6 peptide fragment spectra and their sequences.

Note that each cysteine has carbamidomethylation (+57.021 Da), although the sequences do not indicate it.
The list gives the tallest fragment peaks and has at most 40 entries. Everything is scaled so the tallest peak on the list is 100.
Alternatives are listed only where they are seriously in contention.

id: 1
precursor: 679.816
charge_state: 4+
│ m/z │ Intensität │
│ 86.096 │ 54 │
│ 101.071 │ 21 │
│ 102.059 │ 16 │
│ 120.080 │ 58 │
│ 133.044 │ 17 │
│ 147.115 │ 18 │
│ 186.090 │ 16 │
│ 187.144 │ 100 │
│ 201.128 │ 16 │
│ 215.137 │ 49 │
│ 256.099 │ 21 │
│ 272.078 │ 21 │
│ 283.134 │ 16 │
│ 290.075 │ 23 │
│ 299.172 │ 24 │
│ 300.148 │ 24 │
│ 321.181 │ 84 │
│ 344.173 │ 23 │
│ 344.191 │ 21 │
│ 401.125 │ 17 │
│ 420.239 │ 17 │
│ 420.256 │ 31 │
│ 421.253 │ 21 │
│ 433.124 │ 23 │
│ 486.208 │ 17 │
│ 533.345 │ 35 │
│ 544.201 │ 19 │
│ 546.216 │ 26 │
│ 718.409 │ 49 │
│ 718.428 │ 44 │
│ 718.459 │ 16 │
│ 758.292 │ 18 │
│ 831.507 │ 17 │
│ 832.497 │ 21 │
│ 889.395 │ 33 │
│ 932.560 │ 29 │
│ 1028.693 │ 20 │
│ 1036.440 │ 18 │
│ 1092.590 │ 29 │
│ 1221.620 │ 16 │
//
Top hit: TIELSDDDFLGECECTLGQIVSSK
Match probability: 90%
Modified residues: only the fixed ones
Cleavages seen: 11 of 23
Interpreted peaks: 147.12 = y1 | 321.18 = y3 | 420.24 = y4 | 718.41 = y7 | 831.51 = y8 | 932.56 = y9 | 1092.59 = y10 | 1221.62 = y11 | 215.14 = b2 | 889.40 = b8 | 1036.44 = b9 | 187.14 = a2 | 186.09 = int GQ | 299.17 = int LGQ | 433.12 = int SDDD | 86.10 = imm L/I | 101.07 = imm Q | 120.08 = imm F | 133.04 = imm C(cam)

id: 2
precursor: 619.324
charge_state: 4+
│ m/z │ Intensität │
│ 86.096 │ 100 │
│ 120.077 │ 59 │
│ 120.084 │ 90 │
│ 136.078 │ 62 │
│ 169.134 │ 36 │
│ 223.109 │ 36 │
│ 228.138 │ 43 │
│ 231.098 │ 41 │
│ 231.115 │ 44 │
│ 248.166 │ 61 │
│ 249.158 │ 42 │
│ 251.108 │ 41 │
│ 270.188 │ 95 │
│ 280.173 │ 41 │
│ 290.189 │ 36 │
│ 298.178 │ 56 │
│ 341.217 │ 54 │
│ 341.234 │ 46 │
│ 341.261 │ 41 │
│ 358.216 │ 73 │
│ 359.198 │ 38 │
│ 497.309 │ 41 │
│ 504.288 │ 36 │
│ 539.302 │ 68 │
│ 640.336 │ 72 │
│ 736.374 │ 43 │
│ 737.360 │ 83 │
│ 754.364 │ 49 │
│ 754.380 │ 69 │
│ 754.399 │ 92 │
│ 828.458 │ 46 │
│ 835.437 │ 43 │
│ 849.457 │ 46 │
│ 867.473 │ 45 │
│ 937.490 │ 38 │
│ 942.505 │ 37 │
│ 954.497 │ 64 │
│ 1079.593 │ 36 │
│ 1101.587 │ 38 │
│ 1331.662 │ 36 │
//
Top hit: VGLVQFSDTPVTEFSLNTYQTK
Match probability: 90%
Modified residues: none
Cleavages seen: 7 of 21
Interpreted peaks: 248.17 = y2 | 640.34 = y5 | 754.38 = y6 | 867.47 = y7 | 954.50 = y8 | 1331.66 = y11 | 497.31 = b5 | 359.20 = y3-NH3 | 736.37 = y6-H2O | 737.36 = y6-NH3 | 849.46 = y7-H2O | 298.18 = int TPV | 86.10 = imm L/I | 120.08 = imm F | 136.08 = imm Y

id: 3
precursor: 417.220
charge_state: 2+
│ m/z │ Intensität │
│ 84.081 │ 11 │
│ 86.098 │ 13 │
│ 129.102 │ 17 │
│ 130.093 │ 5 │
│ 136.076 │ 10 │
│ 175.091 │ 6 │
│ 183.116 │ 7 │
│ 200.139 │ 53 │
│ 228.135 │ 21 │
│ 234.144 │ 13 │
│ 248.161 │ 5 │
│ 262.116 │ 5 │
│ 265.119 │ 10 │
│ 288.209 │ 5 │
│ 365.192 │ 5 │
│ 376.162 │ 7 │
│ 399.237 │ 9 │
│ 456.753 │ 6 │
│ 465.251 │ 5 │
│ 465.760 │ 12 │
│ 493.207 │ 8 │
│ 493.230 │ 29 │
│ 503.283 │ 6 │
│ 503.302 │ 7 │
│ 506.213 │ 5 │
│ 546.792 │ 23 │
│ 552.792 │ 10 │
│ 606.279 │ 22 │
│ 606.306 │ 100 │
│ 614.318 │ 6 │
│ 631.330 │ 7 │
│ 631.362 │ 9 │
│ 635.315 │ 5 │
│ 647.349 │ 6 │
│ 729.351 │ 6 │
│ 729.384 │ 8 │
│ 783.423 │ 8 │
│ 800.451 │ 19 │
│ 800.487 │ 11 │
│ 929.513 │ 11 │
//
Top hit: NILGSDSK
Match probability: 85%
Competing matches: another sequence or form - 15%
Modified residues: none
Cleavages seen: 3 of 7
Interpreted peaks: 234.14 = y2 | 493.23 = y5 | 606.31 = y6 | 228.14 = b2 | 129.10 = y1-H2O | 200.14 = a2 | 84.08 = imm K-NH3 | 86.10 = imm L/I

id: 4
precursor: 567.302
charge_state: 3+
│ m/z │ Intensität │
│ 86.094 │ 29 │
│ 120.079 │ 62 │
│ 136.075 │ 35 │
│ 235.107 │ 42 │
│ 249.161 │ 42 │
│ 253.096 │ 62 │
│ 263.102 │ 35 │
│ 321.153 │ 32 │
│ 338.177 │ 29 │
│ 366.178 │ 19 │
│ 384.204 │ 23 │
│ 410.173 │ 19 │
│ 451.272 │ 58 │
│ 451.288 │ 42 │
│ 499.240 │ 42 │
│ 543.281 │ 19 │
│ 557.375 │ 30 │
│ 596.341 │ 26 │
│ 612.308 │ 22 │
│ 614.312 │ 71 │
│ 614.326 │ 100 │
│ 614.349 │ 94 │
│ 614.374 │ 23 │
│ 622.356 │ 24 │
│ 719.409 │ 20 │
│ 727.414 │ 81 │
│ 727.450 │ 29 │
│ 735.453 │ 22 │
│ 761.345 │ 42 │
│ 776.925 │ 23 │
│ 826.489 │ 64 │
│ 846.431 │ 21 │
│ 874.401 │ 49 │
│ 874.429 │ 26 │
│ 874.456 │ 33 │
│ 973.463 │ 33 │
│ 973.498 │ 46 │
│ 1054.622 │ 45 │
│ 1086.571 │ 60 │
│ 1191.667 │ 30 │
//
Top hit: FDFVHDLVLYLYR
Match probability: 99%
Modified residues: none
Cleavages seen: 10 of 12
Interpreted peaks: 338.18 = y2 | 451.27 = y3 | 614.33 = y4 | 727.41 = y5 | 826.49 = y6 | 1191.67 = y9 | 596.34 = y9++ | 719.41 = y11++ | 776.93 = y12++ | 263.10 = b2 | 410.17 = b3 | 761.35 = b6 | 874.40 = b7 | 973.46 = b8 | 1086.57 = b9 | 321.15 = y2-NH3 | 235.11 = a2 | 253.10 = int HD | 366.18 = int HDL | 384.20 = int FVH | 86.09 = imm L/I | 120.08 = imm F | 136.08 = imm Y

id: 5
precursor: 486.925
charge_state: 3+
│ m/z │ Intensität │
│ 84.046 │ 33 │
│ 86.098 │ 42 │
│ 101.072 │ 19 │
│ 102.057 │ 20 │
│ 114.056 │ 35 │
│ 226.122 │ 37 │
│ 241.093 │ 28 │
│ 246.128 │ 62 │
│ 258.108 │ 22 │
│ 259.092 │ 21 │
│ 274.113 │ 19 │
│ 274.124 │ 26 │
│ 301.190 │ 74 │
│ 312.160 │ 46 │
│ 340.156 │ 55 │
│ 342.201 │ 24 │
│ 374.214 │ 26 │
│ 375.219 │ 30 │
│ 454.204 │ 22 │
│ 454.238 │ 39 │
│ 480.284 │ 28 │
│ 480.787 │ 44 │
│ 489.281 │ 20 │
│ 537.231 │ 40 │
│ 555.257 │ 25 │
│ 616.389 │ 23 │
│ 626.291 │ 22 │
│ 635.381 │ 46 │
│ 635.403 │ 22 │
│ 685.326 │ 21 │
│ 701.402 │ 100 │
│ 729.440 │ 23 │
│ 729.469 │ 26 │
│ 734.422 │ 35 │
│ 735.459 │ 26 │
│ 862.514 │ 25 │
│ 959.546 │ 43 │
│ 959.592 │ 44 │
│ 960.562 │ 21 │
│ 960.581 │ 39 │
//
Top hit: [+42.0106]-AEEQPQVELFVK
Match probability: 90%
Modified residues: acetylation on the N-terminus
Cleavages seen: 4 of 11
Interpreted peaks: 635.38 = y5 | 862.51 = y7 | 480.28 = y8++ | 114.06 = b1 | 84.05 = imm E-H2O | 86.10 = imm L/I | 101.07 = imm Q | 102.06 = imm E

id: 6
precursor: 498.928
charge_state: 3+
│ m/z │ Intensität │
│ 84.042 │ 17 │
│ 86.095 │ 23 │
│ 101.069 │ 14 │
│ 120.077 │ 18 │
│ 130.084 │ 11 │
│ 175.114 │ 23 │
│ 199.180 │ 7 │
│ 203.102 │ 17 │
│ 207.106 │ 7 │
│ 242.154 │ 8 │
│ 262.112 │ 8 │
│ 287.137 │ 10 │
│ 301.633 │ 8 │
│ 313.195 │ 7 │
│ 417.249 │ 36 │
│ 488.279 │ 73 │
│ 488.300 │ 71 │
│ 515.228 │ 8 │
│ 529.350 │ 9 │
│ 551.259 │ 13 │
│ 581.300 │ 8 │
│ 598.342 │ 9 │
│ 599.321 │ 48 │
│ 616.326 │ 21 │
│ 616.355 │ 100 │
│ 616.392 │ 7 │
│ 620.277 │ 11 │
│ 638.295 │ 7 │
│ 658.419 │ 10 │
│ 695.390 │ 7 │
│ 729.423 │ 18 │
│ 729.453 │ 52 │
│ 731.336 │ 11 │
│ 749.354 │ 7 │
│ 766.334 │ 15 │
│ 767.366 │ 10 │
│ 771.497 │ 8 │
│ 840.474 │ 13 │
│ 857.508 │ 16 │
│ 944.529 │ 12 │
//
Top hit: TTFNSSQLQALER
Match probability: 90%
Modified residues: none
Cleavages seen: 4 of 12
Interpreted peaks: 417.25 = y3 | 488.28 = y4 | 729.42 = y6 | 203.10 = b2 | 766.33 = b7 | 287.14 = y2-NH3 | 599.32 = y5-NH3 | 86.10 = imm L/I | 101.07 = imm Q

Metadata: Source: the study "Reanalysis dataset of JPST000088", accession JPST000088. Origin (species): Homo sapiens. Cleavage enzyme: trypsin. Spectra were acquired on TripleTOF 5600.